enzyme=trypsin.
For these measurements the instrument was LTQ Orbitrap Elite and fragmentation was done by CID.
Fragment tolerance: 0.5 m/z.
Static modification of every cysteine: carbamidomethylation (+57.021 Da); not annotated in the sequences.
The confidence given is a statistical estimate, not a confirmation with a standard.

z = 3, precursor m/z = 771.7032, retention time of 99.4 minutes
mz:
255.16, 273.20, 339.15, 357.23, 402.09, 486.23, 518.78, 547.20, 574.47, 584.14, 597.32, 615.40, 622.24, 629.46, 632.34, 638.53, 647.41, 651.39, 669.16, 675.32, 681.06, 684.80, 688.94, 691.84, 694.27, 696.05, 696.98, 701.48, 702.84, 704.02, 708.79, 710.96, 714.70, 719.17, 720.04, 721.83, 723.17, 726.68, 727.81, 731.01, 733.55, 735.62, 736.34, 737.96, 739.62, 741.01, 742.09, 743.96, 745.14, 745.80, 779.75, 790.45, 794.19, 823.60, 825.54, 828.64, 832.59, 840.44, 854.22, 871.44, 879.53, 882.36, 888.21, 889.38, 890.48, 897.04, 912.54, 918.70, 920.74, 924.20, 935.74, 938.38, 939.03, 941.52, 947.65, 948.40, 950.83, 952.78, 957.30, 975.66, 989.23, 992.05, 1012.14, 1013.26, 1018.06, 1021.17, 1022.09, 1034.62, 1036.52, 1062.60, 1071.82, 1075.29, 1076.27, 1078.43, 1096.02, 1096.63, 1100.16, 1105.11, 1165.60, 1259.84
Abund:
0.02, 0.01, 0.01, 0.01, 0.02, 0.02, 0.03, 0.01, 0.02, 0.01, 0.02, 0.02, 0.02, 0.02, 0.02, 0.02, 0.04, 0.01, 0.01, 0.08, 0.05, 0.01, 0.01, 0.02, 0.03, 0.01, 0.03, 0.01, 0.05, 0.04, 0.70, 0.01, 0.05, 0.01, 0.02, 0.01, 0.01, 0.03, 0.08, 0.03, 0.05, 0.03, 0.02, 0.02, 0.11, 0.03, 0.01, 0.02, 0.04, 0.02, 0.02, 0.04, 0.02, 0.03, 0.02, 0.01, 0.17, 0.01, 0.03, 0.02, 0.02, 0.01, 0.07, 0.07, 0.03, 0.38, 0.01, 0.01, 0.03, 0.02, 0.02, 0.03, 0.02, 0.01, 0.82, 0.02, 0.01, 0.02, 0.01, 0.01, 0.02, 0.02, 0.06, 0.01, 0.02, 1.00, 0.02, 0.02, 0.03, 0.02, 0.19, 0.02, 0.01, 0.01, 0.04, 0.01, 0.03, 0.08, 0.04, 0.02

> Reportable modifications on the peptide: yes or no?
None.

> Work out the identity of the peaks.
675.32,y5+
790.45,y6+
1036.52,y8+
518.78,y8++
1165.60,y9+
647.41,y10++
832.59,y13++
897.04,y14++
947.65,y15++
1021.17,y16++
1071.82,y17++
1100.16,y18++
708.79,y17-H2O+++
402.09,b4-H2O+

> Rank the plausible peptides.
NGTFTEEQIQEFVDHFIMK 99%

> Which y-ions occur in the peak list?
y5, y6, y8, y9, y10, y13, y14, y15, y16, y17 and y18.

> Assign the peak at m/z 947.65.
m/z 947.65 is assigned as y15++, that is, the last 15 residues (TEEQIQEFVDHFIMK), charge 2+.

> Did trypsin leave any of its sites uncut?
Missed sites: 0.